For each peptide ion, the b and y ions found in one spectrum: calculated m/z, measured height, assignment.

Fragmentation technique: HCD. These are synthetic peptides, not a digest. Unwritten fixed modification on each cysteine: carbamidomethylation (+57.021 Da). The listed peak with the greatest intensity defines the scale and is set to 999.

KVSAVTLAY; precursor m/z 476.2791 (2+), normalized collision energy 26
182.08 / 999 y1
253.12 / 389 y2
293.68 / 15 b6^2
350.22 / 54 b7^2
366.20 / 20 y3
385.74 / 26 b8^2
386.24 / 32 b4
467.25 / 48 y4
485.31 / 106 b5
586.36 / 260 b6
699.44 / 598 b7
770.48 / 599 b8

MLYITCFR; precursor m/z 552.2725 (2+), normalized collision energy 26
175.12 / 16 y1
245.13 / 407 b2
322.19 / 19 y2
348.68 / 6 y5^2
408.20 / 184 b3
430.21 / 51 y6^2
482.22 / 77 y3
486.75 / 12 y7^2
521.28 / 12 b4
583.27 / 522 y4
622.33 / 6 b5
696.35 / 428 y5
859.41 / 999 y6
972.50 / 117 y7

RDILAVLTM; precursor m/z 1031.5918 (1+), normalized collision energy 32
272.14 / 999 b2
569.34 / 516 b5
668.41 / 608 b6
781.49 / 678 b7
882.54 / 625 b8

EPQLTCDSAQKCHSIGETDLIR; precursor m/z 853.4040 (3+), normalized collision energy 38
175.12 / 793 y1
227.10 / 176 b2
401.29 / 960 y3
617.36 / 504 y5
714.87 / 205 y12^2
746.40 / 180 y6
803.43 / 999 y7
857.93 / 209 y15^2
916.51 / 638 y8
995.46 / 281 y17^2
1003.54 / 973 y9
1045.98 / 150 y18^2
1140.60 / 781 y10
1300.63 / 893 y11
1428.73 / 368 y12